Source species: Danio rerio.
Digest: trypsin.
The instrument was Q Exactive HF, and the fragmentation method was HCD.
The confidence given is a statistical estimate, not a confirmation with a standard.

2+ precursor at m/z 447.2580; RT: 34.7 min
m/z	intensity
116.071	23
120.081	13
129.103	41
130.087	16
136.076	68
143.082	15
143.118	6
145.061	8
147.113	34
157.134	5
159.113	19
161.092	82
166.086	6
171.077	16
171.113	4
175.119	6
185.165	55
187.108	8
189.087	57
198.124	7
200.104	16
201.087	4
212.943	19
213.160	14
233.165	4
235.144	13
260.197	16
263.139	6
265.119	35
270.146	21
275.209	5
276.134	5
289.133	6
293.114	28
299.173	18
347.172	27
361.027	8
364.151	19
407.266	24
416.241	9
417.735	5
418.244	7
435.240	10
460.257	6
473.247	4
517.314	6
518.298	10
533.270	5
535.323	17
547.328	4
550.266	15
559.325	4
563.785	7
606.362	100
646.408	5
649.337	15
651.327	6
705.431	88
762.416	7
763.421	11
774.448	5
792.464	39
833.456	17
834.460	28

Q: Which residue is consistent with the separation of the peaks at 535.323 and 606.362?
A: For a gap of 71.039, the match is alanine (A), with residue mass 71.037.

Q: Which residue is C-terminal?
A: Lysine (K)

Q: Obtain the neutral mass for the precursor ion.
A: With 1.00728 as the proton mass, (m/z − 1.00728) × 2 = 892.501 Da.

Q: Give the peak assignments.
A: 147.113 [y1 +K], 260.197 [y2 +I], 407.266 [y3 +F], 535.323 [y4 +Q], 606.362 [y5 +A], 705.431 [y6 +V], 792.464 [y7 +S], 189.087 [b2 +TS], 129.103 [y1-H2O], 130.087 [y1-NH3], 517.314 [y4-H2O], 518.298 [y4-NH3], 774.448 [y7-H2O], 171.077 [b2-H2O], 270.146 [b3-H2O], 161.092 [a2], 143.118 [int VA-CO], 159.113 [int SV-CO], 171.113 [int VA], 187.108 [int SV], 200.104 [int AQ], 276.134 [int QF], 299.173 [int VAQ], 347.172 [int AQF], 460.257 [int AQFI], 120.081 [Imm-F]

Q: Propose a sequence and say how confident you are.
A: TSVAQFIK
Confidence: very high, 99%
Probably co-isolated: LVYEALVDC(cam)KK, charge 3, m/z 446.58; its peaks: 213.160 [b2], 275.209 [y2], 435.240 [y3], 550.266 [y4], 649.337 [y5], 762.416 [y6], 833.456 [y7]